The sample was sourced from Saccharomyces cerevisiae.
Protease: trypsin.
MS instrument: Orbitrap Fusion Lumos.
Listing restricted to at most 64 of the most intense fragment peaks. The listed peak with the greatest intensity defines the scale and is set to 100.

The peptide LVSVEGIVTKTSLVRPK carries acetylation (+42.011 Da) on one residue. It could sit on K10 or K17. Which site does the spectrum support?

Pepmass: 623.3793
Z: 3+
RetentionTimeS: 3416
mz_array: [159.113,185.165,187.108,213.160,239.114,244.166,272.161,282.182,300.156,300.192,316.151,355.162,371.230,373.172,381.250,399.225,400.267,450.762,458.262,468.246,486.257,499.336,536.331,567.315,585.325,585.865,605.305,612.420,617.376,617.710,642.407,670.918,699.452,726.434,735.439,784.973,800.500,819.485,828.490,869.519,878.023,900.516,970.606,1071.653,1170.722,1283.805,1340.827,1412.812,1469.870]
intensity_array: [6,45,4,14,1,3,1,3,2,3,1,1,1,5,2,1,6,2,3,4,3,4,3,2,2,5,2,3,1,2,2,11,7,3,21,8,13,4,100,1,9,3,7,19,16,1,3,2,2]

The ions y3 at 400.267, y6 at 699.452 and y7 at 800.500 fit K10 and not K17. Modified at K10: LVSVEGIVTK[+42.0106]TSLVRPK.

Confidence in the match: 0.90
Matched peaks: 244.17 [y2], 400.27 [y3], 499.34 [y4], 612.42 [y5], 699.45 [y6], 800.50 [y7], 970.61 [y8], 1071.65 [y9], 536.33 [y9++], 1170.72 [y10], 585.87 [y10++], 1283.81 [y11], 642.41 [y11++], 1340.83 [y12], 670.92 [y12++], 1469.87 [y13], 735.44 [y13++], 784.97 [y14++], 828.49 [y15++], 878.02 [y16++], 213.16 [b2], 300.19 [b3], 585.33 [b6], 819.49 [y15-H2O++], 282.18 [b3-H2O], 381.25 [b4-H2O], 567.32 [b6-H2O], 185.17 [a2], 617.38 [precursor-H2O+++], 617.71 [precursor-NH3+++], 159.11 [internal VS-CO], 187.11 [internal VS], 272.16 [internal TK[+42.0106]], 300.16 [internal EGI], 316.15 [internal SVE], 371.23 [internal VTK[+42.0106]], 373.17 [internal SVEG], 399.23 [internal VEGI]